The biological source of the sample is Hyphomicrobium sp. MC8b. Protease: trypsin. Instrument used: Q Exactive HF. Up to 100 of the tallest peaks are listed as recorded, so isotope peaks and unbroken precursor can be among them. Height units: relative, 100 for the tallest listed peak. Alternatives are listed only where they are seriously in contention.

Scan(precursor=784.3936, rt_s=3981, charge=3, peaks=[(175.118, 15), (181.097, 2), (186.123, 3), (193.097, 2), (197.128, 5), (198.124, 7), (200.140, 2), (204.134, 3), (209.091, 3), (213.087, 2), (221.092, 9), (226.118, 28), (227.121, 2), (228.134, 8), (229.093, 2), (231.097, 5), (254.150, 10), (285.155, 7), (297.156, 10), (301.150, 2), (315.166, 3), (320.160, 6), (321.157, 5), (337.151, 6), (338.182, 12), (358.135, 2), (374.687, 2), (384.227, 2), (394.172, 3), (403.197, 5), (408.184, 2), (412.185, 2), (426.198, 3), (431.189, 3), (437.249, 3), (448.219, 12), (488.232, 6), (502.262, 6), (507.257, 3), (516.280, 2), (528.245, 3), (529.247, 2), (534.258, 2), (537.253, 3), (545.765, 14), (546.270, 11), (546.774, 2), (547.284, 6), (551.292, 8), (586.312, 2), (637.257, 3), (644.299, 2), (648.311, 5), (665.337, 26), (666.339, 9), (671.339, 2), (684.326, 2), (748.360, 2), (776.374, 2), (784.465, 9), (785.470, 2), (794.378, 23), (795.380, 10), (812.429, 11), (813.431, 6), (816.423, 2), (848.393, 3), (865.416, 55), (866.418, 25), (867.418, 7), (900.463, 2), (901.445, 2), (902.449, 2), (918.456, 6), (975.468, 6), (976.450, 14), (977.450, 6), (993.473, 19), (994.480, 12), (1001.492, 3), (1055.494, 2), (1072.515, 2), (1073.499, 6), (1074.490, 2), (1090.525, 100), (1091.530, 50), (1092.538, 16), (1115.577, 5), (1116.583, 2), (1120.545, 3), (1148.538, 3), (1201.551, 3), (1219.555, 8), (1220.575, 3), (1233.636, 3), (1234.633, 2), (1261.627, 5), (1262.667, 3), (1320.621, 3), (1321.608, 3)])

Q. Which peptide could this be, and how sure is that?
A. YGVQVNSLGLTEPQAENNVYR
Reliability: 0.99

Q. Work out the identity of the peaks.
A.
175.118,y1
338.182,y2
437.249,y3
551.292,y4
665.337,y5
794.378,y6
865.416,y7
993.473,y8
1090.525,y9
545.765,y9 2+
1219.555,y10
1320.621,y11
221.092,b2
320.160,b3
448.219,b4
547.284,b5
748.360,b7
918.456,b9
1261.627,b12
321.157,y2-NH3
534.258,y4-NH3
648.311,y5-NH3
776.374,y6-H2O
848.393,y7-NH3
975.468,y8-H2O
976.450,y8-NH3
488.232,y8-H2O 2+
1072.515,y9-H2O
1073.499,y9-NH3
537.253,y9-NH3 2+
1201.551,y10-H2O
431.189,b4-NH3
644.299,b6-NH3
900.463,b9-H2O
901.445,b9-NH3
1115.577,b11-NH3
193.097,a2
198.124,int(PQ-CO)
200.140,int(VQ-CO)
213.087,int(TE-H2O)
226.118,int(PQ)
228.134,int(VQ)
229.093,int(NN)
231.097,int(TE)
285.155,int(GVQ)
297.156,int(PQA)
301.150,int(VNS)
315.166,int(NSL)
358.135,int(ENN)
426.198,int(EPQA)
227.121,int(PQ) iso1
546.270,y9 2+ iso1
546.774,y9 2+ iso2
666.339,y5 iso1
795.380,y6 iso1
866.418,y7 iso1
867.418,y7 iso2
902.449,b9-NH3 iso1
977.450,y8-NH3 iso1
994.480,y8 iso1
1091.530,y9 iso1
1092.538,y9 iso2
1116.583,b11-NH3 iso1

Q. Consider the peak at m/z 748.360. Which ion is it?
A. The signal at m/z 748.360 corresponds to b7, namely the first 7 residues (YGVQVNS), charge 1+.

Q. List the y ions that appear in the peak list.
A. y1, y2, y3, y4, y5, y6, y7, y8, y9, y10 and y11.

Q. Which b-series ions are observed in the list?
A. b2, b3, b4, b5, b7, b9 and b12.

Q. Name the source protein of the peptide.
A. (R)-ethylmalonyl-CoA mutase (SAMN04488557_0097, A0A1I7MTN2, Hyphomicrobium facile), residues 270 to 290; number of other genes with the same peptide: 1.